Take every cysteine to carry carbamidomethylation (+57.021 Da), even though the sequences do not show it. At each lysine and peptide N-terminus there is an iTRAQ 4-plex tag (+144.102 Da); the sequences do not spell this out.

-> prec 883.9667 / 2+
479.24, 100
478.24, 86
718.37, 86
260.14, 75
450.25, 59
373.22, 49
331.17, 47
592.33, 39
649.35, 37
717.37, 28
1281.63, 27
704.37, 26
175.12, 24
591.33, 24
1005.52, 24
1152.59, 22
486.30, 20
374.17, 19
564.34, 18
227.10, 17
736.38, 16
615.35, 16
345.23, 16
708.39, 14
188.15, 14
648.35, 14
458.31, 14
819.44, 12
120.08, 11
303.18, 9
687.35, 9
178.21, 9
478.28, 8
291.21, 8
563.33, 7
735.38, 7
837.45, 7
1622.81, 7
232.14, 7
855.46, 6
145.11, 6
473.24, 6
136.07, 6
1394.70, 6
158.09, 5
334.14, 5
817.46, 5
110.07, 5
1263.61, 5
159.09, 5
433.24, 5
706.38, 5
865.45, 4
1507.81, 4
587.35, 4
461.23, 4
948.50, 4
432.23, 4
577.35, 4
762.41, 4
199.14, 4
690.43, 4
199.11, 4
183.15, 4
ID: DLIEFGMIPEFVGR
Estimated confidence: high, 99%
Calculated mass: 1765.9195 Da
Precursor mass error: -0.4 ppm
Bond coverage: 11 of 13
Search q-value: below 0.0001
Taxon: Mus musculus
Precursor neutral mass: 1765.919 Da
Order not fixed by the main ion series: P9-E10, F11-V12
Peak identities: 120.08 (imm F); 145.11 (intact tag); 158.09 (y1-NH3+); 175.12 (y1+); 232.14 (y2+); 260.14 (b1+); 334.14 (internal EFG); 345.23 (a2+); 373.22 (b2+); 374.17 (internal PEF); 458.31 (a3+); 473.24 (internal PEFV); 478.28 (y4+); 486.30 (b3+); 587.35 (a4+); 615.35 (b4+); 687.35 (y6-NH3+); 704.37 (y6+); 762.41 (b5+); 817.46 (y7+); 819.44 (b6+); 948.50 (y8+); 1005.52 (y9+); 1152.59 (y10+); 1263.61 (y11-H2O+); 1281.63 (y11+); 1394.70 (y12+); 1507.81 (y13+)

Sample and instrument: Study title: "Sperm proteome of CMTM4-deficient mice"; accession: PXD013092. Organism of origin: Mus musculus. Experimental condition: material: sperm; itraq mix: Cmtm4 knockout and wild type. Digestion was done with trypsin. Run on Q Exactive.